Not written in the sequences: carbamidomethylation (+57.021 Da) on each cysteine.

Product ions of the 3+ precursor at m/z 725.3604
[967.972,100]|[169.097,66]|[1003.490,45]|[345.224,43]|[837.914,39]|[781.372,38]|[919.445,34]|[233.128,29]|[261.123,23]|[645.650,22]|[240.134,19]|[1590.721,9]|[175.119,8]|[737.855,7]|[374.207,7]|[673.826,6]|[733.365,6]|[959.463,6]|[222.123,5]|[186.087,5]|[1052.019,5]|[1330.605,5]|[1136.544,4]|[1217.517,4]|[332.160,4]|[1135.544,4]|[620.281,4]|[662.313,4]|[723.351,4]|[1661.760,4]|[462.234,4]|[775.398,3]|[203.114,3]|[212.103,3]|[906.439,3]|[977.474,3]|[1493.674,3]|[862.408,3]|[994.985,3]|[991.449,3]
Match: APAPYLSQAQREELCDLGR (secure)
Modified residues: only the fixed ones
Formula: C92H148N28O31S
Calculated monoisotopic mass: 2173.0586 Da
Error: +0.4 ppm
Bonds covered: 14 of 18
Source protein: Pyruvate carboxylase (pyc, Q5LU87)
Position in protein: 245-263
Fragment ions: 967.972 = y(16)++, 169.097 = b(2)+, 1003.490 = y(17)++, 345.224 = y(3)+, 837.914 = y(14)++, 781.372 = y(13)++, 919.445 = y(15)++, 233.128 = int(PY-CO), 261.123 = int(PY), 645.650 = y(16)+++, 240.134 = b(3)+, 175.119 = y(1)+, 737.855 = y(12)++, 374.207 = int(PYL), 673.826 = y(11)++, 733.365 = y(6)+, 959.463 = y(16)-NH3++, 222.123 = b(3)-H2O+, 1052.019 = y(18)++, 332.160 = int(APY), 620.281 = y(5)+, 862.408 = y(7)+, 994.985 = y(17)-NH3++, 991.449 = y(8)+

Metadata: Species in the dataset: Alteromonas macleodii and Ruegeria pomeroyi DSS-3. Two copiotrophic marine bacteria, Ruegeria pomeroyi DSS-3 and Alteromonas macleodii MIT1002, were grown in batch culture on glucose, acetate, or both at equal carbon equivalents. Growth, uptake, respiration and gene and protein expression were followed through the growth cycle to understand determinants of bacterial growth and carbon use efficiency. Proteomes of biological triplicates were measured by label-free LC-MS/MS. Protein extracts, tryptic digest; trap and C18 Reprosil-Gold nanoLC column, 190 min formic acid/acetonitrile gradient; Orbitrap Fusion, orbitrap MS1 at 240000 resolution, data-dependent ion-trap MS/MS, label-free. For digestion, trypsin was used. These spectra were measured on Orbitrap Fusion.